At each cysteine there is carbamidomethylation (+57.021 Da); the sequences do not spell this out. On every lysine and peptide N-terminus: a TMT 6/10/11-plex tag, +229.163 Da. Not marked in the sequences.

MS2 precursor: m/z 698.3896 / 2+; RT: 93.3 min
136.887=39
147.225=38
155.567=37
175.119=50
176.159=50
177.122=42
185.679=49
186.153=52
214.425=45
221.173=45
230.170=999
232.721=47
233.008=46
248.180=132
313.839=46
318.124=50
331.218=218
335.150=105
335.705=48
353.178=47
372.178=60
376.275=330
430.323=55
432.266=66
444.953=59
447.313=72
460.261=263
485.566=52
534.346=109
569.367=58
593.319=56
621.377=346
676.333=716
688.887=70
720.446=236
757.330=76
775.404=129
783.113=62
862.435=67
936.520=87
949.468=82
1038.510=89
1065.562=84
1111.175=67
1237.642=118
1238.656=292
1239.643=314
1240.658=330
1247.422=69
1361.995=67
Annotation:
y1 +K: 376.275
y2 +A: 447.313
y3 +S: 534.346
y4 +S: 621.377
y5 +V: 720.446
y7 +TD: 936.520
y8 +E: 1065.562
b1 +T: 331.218
b2 +E: 460.261
b4 +TD: 676.333
b5 +V: 775.404
b6 +S: 862.435
b7 +S: 949.468
a2: 432.266
whole tag: 230.170
Proposed peptide: TETDVSSAK, secure
Explained intensity: 57%; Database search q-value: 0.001; Organism: Homo sapiens; Observed mass: 1394.765 Da; Peptide ends: one end was not made by the enzyme

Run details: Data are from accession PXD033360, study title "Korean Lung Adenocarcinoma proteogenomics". Biological source: Homo sapiens. Sample details: material: lung tissue; clinical group: never-smoker lung adenocarcinoma without EGFR or ALK alteration; extract: tryptic peptides, high-pH reversed-phase fraction, global proteome; fraction: 23. Proteins were proteolysed with trypsin. For these measurements the instrument was Q Exactive and fragmentation was done by HCD.